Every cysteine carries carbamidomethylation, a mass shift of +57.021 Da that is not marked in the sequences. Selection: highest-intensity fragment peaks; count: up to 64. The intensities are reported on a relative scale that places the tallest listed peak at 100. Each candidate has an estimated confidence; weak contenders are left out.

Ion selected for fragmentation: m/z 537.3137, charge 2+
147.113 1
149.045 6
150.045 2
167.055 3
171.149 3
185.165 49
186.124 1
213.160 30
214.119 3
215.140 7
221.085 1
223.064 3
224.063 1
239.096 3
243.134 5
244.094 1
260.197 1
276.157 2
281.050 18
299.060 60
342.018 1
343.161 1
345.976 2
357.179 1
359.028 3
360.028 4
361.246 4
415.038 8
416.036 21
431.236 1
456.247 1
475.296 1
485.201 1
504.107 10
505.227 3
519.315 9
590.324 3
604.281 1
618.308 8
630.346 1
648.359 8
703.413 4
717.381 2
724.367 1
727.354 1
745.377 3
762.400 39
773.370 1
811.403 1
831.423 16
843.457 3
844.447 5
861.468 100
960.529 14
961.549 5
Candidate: IVVNEGTTIK
Certainty: 0.99
PTMs: none
Formula: C47H84N12O16
Calculated mass: 1072.6128 Da
Mass error: +0.0 ppm
Intensity explained: 58%
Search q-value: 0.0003
Protein: very-long-chain enoyl-CoA reductase (LOC113496889, A0A7E5VUQ6)
Residues: 17-26
Organism: Trichoplusia ni
Order taken from the database: G6-T7
Fragment matches: [(147.113, "y1"), (260.197, "y2"), (361.246, "y3"), (519.315, "y5"), (648.359, "y6"), (762.400, "y7"), (861.468, "y8"), (431.236, "y8^2"), (960.529, "y9"), (213.160, "b2"), (630.346, "y6-H2O"), (745.377, "y7-NH3"), (843.457, "y8-H2O"), (844.447, "y8-NH3"), (185.165, "a2"), (186.124, "int VN-CO"), (214.119, "int VN"), (215.140, "int TI"), (244.094, "int NE"), (343.161, "int VNE")]

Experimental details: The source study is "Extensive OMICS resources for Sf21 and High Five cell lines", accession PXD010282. The study's record names Spodoptera frugiperda and Trichoplusia ni. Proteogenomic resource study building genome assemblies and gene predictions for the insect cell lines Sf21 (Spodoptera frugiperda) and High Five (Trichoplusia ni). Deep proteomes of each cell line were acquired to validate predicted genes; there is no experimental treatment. Experimental condition: strain: High Five; material: cells; extract: tryptic peptides, high pH reversed-phase prefractionated; method: MaxQuant Andromeda peak list, HCD FTMS. The digestion used trypsin. Fragment peaks have been charge-reduced to 1+ wherever their charge could be determined.